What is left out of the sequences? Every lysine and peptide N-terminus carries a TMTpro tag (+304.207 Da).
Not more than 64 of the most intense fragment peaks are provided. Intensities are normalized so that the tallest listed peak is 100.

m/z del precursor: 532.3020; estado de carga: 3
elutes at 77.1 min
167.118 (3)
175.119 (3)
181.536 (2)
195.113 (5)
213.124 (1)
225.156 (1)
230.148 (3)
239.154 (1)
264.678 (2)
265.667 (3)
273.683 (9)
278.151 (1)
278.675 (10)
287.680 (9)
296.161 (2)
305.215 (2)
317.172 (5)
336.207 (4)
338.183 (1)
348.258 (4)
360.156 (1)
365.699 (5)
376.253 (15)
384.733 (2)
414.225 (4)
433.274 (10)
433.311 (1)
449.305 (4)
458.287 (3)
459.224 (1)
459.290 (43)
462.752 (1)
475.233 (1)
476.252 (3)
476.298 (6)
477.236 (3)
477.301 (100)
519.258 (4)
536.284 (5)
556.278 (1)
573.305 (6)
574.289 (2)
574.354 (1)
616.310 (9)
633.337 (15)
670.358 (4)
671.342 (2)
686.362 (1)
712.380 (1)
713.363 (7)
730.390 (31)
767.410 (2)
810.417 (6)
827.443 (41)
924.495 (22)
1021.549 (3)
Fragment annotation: 175.119 = y(1) +R; 338.183 = y(2) +Y; 536.284 = y(4) +PT; 633.337 = y(5) +P; 317.172 = y(5)++; 730.390 = y(6) +P; 365.699 = y(6)++; 827.443 = y(7) +P; 414.225 = y(7)++; 924.495 = y(8) +P; 462.752 = y(8)++; 1021.549 = y(9) +P; 376.253 = b(1) +A; 477.301 = b(2) +T; 574.354 = b(3) +P; 519.258 = y(4)-NH3; 616.310 = y(5)-NH3; 712.380 = y(6)-H2O; 713.363 = y(6)-NH3; 810.417 = y(7)-NH3; 459.290 = b(2)-H2O; 348.258 = a(1); 449.305 = a(2); 167.118 = int. PP-CO; 195.113 = int. PP; 278.151 = int. TPP-H2O; 296.161 = int. TPP; 459.224 = int. PPTY; 556.278 = int. PPPTY; 305.215 = whole tag
Rank 1: ATPPPPPPPTYR [0.99]
Elemental formula: C69[13C]7H116N16[15N]2O19; Theoretical neutral mass: 1593.8840 Da; Intensity explained: 79%; Protein's organism: Mus musculus

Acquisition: The analysed material came from Mus musculus. The study asks whether chronic fluoxetine treatment in young adulthood changes the synaptic proteome of the cerebral cortex in the Ts65Dn Down syndrome mouse model compared with euploid littermates. Male trisomic and euploid mice received fluoxetine or water from 28 to 88 days of age (4 per group), and synaptic fractions were compared by multiplexed quantitative proteomics. Experimental condition: strain: Ts65Dn x B6C3F1 offspring; material: cerebral cortex synaptic fraction; extract: Triton-insoluble synaptic fraction. The protease used was trypsin. MS/MS acquired on Orbitrap Fusion.